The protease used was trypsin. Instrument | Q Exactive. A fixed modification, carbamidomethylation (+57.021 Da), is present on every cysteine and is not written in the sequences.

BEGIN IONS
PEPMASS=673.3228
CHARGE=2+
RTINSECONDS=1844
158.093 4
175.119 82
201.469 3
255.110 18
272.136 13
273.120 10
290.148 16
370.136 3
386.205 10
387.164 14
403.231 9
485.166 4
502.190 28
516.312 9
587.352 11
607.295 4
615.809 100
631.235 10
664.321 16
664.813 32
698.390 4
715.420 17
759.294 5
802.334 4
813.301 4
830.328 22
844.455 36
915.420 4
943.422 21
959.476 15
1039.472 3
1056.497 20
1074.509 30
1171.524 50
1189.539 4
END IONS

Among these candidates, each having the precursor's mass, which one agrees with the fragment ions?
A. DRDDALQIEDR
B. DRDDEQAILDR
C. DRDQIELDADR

Answer: B (DRDDEQAILDR). Matched ions (b and y): 11 for A, 18 for B and 9 for C.

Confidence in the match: very high, 99%
Peak identities: y10++ 615.809, y1 175.119, b10 1171.524, y7 844.455, precursor-NH3++ 664.813, y9 1074.509, b4 502.190, b7 830.328, b8 943.422, b9 1056.497, b2-NH3 255.110, precursor-H2O++ 664.321, y2 290.148, y8 959.476, b3 387.164, b2 272.136, y5 587.352, b5 631.235, y2-NH3 273.120, y3-NH3 386.205, y3 403.231, y4 516.312, b6 759.294, y10-NH3++ 607.295, a8 915.420, b4-NH3 485.166, y1-NH3 158.093, a7 802.334, y6-NH3 698.390, b7-NH3 813.301, b3-NH3 370.136, b9-NH3 1039.472